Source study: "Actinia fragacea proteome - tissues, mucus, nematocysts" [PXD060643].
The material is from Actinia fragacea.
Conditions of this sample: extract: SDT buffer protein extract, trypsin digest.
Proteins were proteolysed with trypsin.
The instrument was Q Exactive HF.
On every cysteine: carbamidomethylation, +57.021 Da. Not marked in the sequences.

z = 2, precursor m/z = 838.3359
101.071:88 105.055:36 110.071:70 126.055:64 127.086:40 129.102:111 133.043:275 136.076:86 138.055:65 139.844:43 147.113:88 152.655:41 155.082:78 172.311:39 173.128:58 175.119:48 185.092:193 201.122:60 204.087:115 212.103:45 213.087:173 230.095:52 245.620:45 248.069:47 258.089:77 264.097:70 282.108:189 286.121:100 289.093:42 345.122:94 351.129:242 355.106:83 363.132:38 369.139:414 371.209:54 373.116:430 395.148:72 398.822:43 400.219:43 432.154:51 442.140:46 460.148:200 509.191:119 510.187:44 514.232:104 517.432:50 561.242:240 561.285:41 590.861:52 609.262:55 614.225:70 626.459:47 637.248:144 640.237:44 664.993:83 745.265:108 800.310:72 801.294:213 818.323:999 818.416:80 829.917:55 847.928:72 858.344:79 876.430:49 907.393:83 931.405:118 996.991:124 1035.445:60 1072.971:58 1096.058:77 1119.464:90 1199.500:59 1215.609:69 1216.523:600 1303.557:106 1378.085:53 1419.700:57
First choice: DPCSPGMLPCHNQY (prob. 0.99)
Precursor mass error: -1.0 ppm
Matched intensity: 60%
Backbone bonds with an ion: 8 of 13
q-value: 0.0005
Protein: Small cysteine-rich protein 2-like (Ate-SCRiP, A0A3P8MJV5)
Peptide ends: one end was not made by the enzyme
Order taken from the database: D1-P2, P9-C10, H11-Y14
Marked peaks: 101.071: immonium Q | 110.071: immonium H | 127.086: PG-CO internal | 133.043: immonium C(cam) | 136.076: immonium Y | 155.082: PG internal | 185.092: a2 | 213.087: b2 | 230.095: PC-CO internal | 248.069: CS internal | 258.089: PC internal | 286.121: PGM internal | 345.122: a3 | 355.106: b3-H2O | 373.116: b3 | 395.148: PCH internal | 432.154: a4 | 442.140: b4-H2O | 460.148: b4 | 509.191: PCHN internal | 561.242: y4 | 614.225: b6 | 637.248: PCHNQ internal | 745.265: b7 | 801.294: y6-NH3 | 818.323: y6 | 858.344: b8 | 931.405: y7 | 1119.464: y9 | 1199.500: y10-NH3 | 1216.523: y10 | 1303.557: y11